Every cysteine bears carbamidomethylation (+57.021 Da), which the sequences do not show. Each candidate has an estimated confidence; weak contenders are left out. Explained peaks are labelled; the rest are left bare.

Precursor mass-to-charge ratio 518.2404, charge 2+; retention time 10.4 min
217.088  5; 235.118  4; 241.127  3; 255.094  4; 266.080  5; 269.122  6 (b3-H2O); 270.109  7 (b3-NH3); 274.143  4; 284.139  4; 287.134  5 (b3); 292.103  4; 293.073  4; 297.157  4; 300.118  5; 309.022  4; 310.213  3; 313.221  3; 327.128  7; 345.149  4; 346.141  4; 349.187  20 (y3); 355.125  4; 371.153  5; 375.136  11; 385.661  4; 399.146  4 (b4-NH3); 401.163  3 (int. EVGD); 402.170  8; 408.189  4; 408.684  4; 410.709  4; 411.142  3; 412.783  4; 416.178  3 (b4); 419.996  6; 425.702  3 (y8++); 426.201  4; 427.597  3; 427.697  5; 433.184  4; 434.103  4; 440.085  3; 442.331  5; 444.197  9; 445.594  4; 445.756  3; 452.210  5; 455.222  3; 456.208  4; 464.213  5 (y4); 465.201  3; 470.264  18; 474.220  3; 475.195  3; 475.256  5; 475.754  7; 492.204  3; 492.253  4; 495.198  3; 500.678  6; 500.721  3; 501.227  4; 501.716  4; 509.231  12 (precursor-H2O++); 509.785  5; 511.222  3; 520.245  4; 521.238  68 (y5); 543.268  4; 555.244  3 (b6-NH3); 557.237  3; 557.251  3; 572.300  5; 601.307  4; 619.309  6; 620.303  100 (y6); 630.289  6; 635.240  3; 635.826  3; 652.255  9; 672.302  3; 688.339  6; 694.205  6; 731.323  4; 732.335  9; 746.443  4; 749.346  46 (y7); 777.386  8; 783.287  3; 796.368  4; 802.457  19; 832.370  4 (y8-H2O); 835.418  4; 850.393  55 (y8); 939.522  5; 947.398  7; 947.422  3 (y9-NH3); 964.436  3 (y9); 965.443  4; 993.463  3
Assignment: ANTEVGDMAK (99%)
Mods: none | Chemical formula: C41H70N12O17S | Precursor error: -3.9 ppm | Cleavages seen: 7 of 9 | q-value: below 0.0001 | From protein: Adenylate kinase 4, mitochondrial (AK4, Q0VCP1)

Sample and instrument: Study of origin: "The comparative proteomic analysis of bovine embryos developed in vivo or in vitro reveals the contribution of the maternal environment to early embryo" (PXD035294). Source organism: Bos taurus. Peptides were generated by digestion with trypsin. Acquisition instrument: timsTOF.